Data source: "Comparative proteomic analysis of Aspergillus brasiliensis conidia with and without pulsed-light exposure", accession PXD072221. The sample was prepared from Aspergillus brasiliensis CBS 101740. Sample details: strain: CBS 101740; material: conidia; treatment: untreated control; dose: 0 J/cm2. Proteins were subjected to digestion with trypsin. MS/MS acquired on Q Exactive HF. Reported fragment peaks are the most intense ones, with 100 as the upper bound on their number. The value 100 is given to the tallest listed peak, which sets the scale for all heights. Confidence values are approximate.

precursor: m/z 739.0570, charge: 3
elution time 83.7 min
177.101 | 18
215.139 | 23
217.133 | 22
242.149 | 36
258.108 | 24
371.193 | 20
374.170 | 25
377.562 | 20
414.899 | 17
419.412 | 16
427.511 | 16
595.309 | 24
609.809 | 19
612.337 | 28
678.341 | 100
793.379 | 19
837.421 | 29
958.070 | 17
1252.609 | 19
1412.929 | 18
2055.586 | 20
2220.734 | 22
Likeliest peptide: QLLQEIVIQEDLDPFEASK, probability 0.60
Observed mass: 2214.149 Da
Ion assignments: 242.149 -> b2, 371.193 -> int(LQE), 374.170 -> int(PFE), 595.309 -> b5-NH3, 612.337 -> b5, 678.341 -> y6, 793.379 -> y7